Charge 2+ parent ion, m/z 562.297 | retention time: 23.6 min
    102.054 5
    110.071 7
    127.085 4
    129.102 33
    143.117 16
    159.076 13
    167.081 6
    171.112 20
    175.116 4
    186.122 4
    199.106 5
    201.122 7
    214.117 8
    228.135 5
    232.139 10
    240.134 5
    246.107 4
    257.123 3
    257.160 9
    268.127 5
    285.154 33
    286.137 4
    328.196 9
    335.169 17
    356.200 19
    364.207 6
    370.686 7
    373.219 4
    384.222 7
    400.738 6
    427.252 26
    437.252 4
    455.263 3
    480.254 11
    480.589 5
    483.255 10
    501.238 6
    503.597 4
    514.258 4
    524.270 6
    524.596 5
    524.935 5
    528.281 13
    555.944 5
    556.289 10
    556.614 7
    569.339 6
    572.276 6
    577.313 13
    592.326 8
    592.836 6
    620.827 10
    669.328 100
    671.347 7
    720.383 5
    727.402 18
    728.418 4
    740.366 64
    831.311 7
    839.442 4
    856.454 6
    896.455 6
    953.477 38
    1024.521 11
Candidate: VAGGVAPAGPDGR
Certainty: 0.99
Next best: none in contention
Calculated mass: 1122.5782 Da
Matched intensity: 52%
Bond coverage: 10 of 12
Annotation: 175.12 = y1 | 232.14 = y2 | 501.24 = y5 | 572.28 = y6 | 669.33 = y7 | 335.17 = y7^2 | 740.37 = y8 | 370.69 = y8^2 | 896.46 = y10 | 953.48 = y11 | 1024.52 = y12 | 171.11 = b2 | 228.14 = b3 | 285.15 = b4 | 384.22 = b5 | 455.26 = b6 | 437.25 = b6-H2O | 143.12 = a2 | 257.16 = a4 | 214.12 = int GGV | 240.13 = int APA

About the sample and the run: Sample source (organism): Homo sapiens. Precursor fragmentation: HCD.